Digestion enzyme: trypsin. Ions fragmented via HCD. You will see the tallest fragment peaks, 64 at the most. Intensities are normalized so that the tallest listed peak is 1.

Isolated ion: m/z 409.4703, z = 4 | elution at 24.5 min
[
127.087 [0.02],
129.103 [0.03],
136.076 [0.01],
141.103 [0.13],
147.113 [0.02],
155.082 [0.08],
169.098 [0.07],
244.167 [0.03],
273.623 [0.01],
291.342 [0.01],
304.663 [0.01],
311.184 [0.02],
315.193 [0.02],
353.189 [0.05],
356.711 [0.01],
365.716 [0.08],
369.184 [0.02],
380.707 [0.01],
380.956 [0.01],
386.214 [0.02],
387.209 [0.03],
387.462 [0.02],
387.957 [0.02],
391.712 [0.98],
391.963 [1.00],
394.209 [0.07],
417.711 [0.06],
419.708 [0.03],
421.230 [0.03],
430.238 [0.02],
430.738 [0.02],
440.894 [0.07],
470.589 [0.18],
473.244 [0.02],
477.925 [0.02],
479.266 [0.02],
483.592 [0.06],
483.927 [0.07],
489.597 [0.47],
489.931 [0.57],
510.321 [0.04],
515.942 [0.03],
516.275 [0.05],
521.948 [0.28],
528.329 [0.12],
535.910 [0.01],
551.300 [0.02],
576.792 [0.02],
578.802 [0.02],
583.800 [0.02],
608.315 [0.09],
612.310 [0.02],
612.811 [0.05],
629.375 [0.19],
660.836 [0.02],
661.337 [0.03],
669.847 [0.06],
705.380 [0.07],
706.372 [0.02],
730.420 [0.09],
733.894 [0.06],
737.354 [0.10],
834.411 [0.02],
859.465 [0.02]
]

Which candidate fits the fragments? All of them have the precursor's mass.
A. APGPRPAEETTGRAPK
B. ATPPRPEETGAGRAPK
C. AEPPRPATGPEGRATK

Candidate A. Matched b and y ions stand at 19 for A, 6 for B and 3 for C.

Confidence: 0.99
Ions assigned:
- y1-H2O, 129.103
- a2, 141.103
- y1, 147.113
- b2, 169.098
- y2, 244.167
- internal GPR, 311.184
- y6++, 315.193
- y7-H2O++, 356.711
- y7++, 365.716
- internal TGRA, 386.214
- y15++++, 391.712
- y15++++ isotope, 391.963
- y8-H2O++, 421.230
- y8++, 430.238
- y8++ isotope, 430.738
- b13+++, 440.894
- y13+++, 470.589
- b5, 479.266
- y14+++, 489.597
- y14+++ isotope, 489.931
- y15+++, 521.948
- y5, 528.329
- y11++, 578.802
- y6, 629.375
- b13++, 660.836
- b13++ isotope, 661.337
- y13++, 705.380
- y7, 730.420
- y14++, 733.894
- y8, 859.465